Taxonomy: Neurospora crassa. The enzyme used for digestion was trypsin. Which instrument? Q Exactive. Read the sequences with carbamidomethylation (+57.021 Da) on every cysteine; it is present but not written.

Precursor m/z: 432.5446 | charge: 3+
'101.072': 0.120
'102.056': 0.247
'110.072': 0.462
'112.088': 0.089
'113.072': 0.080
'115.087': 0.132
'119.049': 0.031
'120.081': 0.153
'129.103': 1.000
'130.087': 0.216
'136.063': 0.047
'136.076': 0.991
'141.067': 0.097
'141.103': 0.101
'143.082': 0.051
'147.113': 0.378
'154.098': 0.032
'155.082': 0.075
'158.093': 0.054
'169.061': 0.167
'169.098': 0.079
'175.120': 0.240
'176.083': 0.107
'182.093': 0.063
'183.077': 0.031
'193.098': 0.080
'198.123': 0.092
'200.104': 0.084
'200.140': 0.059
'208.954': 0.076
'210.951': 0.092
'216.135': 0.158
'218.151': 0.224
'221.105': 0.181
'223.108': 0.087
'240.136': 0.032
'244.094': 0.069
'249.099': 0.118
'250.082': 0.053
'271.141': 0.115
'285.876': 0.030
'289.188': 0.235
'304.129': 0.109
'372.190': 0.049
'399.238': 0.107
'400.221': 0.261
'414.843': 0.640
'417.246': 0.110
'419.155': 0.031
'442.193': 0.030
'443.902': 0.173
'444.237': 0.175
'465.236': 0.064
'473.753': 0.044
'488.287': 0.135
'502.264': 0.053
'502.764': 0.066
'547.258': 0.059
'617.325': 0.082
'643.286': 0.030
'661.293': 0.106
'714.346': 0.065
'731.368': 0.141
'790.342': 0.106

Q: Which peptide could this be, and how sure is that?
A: EGYSKNEAQAAK (high, 99%)

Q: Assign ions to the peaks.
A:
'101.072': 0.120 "imm. Q"
'102.056': 0.247 "a1"
'110.072': 0.462 "?"
'112.088': 0.089 "?"
'113.072': 0.080 "?"
'115.087': 0.132 "?"
'119.049': 0.031 "?"
'120.081': 0.153 "?"
'129.103': 1.000 "y1-H2O"
'130.087': 0.216 "y1-NH3"
'136.063': 0.047 "?"
'136.076': 0.991 "imm. Y"
'141.067': 0.097 "?"
'141.103': 0.101 "?"
'143.082': 0.051 "?"
'147.113': 0.378 "y1"
'154.098': 0.032 "?"
'155.082': 0.075 "?"
'158.093': 0.054 "?"
'169.061': 0.167 "b2-H2O"
'169.098': 0.079 "?"
'175.120': 0.240 "?"
'176.083': 0.107 "?"
'182.093': 0.063 "?"
'183.077': 0.031 "?"
'193.098': 0.080 "?"
'198.123': 0.092 "?"
'200.104': 0.084 "?"
'200.140': 0.059 "y2-H2O"
'208.954': 0.076 "?"
'210.951': 0.092 "?"
'216.135': 0.158 "?"
'218.151': 0.224 "y2"
'221.105': 0.181 "?"
'223.108': 0.087 "?"
'240.136': 0.032 "?"
'244.094': 0.069 "?"
'249.099': 0.118 "?"
'250.082': 0.053 "?"
'271.141': 0.115 "internal AQA"
'285.876': 0.030 "?"
'289.188': 0.235 "y3"
'304.129': 0.109 "?"
'372.190': 0.049 "internal KNE"
'399.238': 0.107 "y4-H2O"
'400.221': 0.261 "y4-NH3"
'414.843': 0.640 "?"
'417.246': 0.110 "y4"
'419.155': 0.031 "b4-H2O"
'442.193': 0.030 "?"
'443.902': 0.173 "?"
'444.237': 0.175 "?"
'465.236': 0.064 "y9-NH3(2+)"
'473.753': 0.044 "y9(2+)"
'488.287': 0.135 "y5"
'502.264': 0.053 "?"
'502.764': 0.066 "?"
'547.258': 0.059 "b5-H2O"
'617.325': 0.082 "y6"
'643.286': 0.030 "?"
'661.293': 0.106 "b6-H2O"
'714.346': 0.065 "y7-NH3"
'731.368': 0.141 "y7"
'790.342': 0.106 "b7-H2O"

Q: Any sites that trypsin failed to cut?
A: 1 found, after K5.

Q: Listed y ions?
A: y1, y2, y3, y4, y5, y6, y7 and y9.